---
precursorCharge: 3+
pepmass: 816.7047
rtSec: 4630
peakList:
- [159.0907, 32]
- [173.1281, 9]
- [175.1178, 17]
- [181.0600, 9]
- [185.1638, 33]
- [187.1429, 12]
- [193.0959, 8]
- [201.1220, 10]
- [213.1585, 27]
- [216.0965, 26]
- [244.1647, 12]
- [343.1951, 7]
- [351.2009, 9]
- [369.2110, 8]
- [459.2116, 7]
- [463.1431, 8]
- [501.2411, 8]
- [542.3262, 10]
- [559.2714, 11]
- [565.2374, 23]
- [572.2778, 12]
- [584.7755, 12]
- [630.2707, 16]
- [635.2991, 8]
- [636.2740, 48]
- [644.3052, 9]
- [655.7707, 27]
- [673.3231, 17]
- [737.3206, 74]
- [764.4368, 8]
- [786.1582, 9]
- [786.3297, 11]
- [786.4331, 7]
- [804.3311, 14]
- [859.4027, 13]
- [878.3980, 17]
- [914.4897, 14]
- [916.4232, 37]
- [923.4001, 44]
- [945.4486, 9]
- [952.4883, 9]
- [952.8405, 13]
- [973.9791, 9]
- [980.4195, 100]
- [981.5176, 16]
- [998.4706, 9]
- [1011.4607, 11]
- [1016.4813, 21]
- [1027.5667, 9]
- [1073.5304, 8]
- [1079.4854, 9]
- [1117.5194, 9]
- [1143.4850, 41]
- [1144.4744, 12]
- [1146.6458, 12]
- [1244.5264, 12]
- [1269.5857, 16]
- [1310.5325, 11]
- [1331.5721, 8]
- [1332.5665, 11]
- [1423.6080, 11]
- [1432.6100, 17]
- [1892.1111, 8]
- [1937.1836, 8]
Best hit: LVSSPC[+57.0215]C[+57.0215]IVTSTYGWTANM[+15.9949]ER
Posterior probability: 99%
Calculated monoisotopic mass: 2447.0920 Da
Error: +0.1 ppm
Protein: Heat shock protein HSP 90-beta (HSP90AB1, P08238)
Observed mass: 2447.092 Da
Stretches of unproven order: L1-V2, S3-C6, I8-V9, N18-E20
Peak labels:
y8 980.4195
y6 737.3206
y5 636.2740
y7 923.4001
y9 1143.4850
y8-CH4SO 916.4232
a2 185.1638
immonium W 159.0907
b2 213.1585
y4 565.2374
b9 1016.4813
y1 175.1178
y12 1432.6100
y6-CH4SO 673.3231
int PC[+57.0215]C[+57.0215]IV 630.2707
b7 804.3311
y7-CH4SO 859.4027
y10 1244.5264
y5-CH4SO 572.2778
y11 iso1 1332.5665
b7-H2O 786.3297
int VT 201.1220
b9-H2O 998.4706
y9-CH4SO 1079.4854
int VT-CO 173.1281
b6 644.3052
y11 1331.5721
y4-CH4SO 501.2411
b4-H2O 369.2110

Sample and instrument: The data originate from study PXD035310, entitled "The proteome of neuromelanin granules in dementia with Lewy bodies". The sample was prepared from Homo sapiens. The sample was digested using trypsin. Acquisition details: instrument Orbitrap Fusion Lumos, fragmentation HCD.